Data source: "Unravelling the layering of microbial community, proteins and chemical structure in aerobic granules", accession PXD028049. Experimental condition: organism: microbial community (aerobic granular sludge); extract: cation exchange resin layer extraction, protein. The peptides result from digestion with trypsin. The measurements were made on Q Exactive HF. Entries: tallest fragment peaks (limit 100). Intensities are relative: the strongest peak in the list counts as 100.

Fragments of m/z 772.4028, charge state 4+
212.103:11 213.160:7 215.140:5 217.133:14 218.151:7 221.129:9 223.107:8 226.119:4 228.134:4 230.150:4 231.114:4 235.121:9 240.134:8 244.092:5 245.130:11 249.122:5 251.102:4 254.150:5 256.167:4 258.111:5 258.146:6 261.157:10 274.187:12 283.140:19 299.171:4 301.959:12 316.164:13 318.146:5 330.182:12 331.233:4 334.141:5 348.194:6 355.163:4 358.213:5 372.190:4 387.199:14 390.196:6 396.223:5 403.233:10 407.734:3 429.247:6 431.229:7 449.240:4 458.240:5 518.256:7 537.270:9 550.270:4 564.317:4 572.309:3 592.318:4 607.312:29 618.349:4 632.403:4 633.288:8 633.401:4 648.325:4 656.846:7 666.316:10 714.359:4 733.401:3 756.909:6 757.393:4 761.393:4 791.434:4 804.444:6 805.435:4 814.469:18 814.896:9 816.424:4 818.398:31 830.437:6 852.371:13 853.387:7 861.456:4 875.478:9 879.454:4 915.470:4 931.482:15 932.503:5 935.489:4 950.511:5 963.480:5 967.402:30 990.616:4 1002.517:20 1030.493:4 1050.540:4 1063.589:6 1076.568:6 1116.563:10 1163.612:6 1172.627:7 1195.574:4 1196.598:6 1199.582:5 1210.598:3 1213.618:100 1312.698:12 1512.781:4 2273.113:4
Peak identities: y2 274.187; y3 403.233; y4 518.256; y5 633.288; y6 761.393; y7 818.398; y8 931.482; y9 1002.517; y10 1116.563; y11 1213.618; y11 2+ 607.312; y12 1312.698; y12 2+ 656.846; y14 1512.781; y14 2+ 756.909; y15 2+ 830.437; b3 358.213; b4 429.247; b5 592.318; b7 791.434; b7 2+ 396.223; b9 963.480; b10 1076.568; b11 1163.612; b13 2+ 714.359; y6-H2O 2+ 372.190; y10-NH3 2+ 550.270; y11-NH3 1196.598; y12-NH3 2+ 648.325; b16-NH3 2+ 879.454; a5 564.317; internal-PN 212.103; internal-IV 213.160; internal-PF-CO 217.133; internal-TF-CO 221.129; internal-SY-CO 223.107; internal-TF-H2O 231.114; internal-GIS-H2O 240.134; internal-PF 245.130; internal-TF 249.122; internal-SY 251.102; internal-GIS 258.146; internal-PNA 283.140; internal-NAL 299.171; internal-PFA 316.164; internal-FSI-H2O 330.182; internal-FSI 348.194; internal-TFSI 449.240
Candidates, best first: {"LPFAYAKDGISYTFSIVPNALGKDDEVR": "99%"}
Formula: C142H216N34O43; Calculated mass: 3085.5761 Da; Error: +2.0 ppm; Bonds covered: 20 of 27; Measured neutral mass: 3085.582 Da; Order not fixed by the main ion series: L1-F3, A6-K7, D8-G9, Y12-T13, S15-I16, V27-R28